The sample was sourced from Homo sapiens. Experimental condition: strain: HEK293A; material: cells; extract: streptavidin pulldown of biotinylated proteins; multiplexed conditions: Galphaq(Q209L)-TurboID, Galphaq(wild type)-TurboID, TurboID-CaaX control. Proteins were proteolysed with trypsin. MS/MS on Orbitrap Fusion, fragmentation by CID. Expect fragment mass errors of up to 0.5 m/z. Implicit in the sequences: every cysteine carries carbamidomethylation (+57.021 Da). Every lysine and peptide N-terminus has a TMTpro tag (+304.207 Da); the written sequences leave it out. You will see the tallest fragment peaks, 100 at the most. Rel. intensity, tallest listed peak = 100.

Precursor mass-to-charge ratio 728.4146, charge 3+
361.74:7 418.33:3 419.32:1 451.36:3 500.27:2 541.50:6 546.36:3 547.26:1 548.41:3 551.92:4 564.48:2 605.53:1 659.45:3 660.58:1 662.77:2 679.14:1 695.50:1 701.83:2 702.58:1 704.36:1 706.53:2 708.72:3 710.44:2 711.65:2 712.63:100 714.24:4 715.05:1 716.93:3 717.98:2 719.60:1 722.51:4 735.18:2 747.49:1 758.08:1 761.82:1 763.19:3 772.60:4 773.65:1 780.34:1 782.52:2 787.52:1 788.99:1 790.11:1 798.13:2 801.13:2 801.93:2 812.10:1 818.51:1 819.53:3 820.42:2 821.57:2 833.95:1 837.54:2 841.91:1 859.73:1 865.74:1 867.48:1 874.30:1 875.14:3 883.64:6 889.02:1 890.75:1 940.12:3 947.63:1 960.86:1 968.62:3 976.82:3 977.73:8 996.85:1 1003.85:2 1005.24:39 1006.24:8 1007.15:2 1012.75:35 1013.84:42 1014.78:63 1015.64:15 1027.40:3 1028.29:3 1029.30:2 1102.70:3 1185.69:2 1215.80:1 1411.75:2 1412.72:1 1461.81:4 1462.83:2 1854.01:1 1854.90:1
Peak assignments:
361.74: y3^2+
418.33: b1
541.50: y6^2+
546.36: b2
547.26: b2 iso1
551.92: b7^2+
659.45: b3
660.58: b3 iso1
722.51: y3
763.19: y10^2+
772.60: b4
773.65: b4 iso1
883.64: y12^2+
968.62: y5
1005.24: b12^2+
1102.70: b7
1215.80: b8
1461.81: b10
1462.83: b10 iso1
Rank 1: LQLLSNEIMDKDR
Reliability: 99%
Not ruled out: none found
Modifications: only the fixed ones
Formula: C82[13C]14H165N21[15N]4O29S
Mass error: -2.6 ppm
Explained intensity: 21%
Bond coverage: 8 of 12
Taxon: Homo sapiens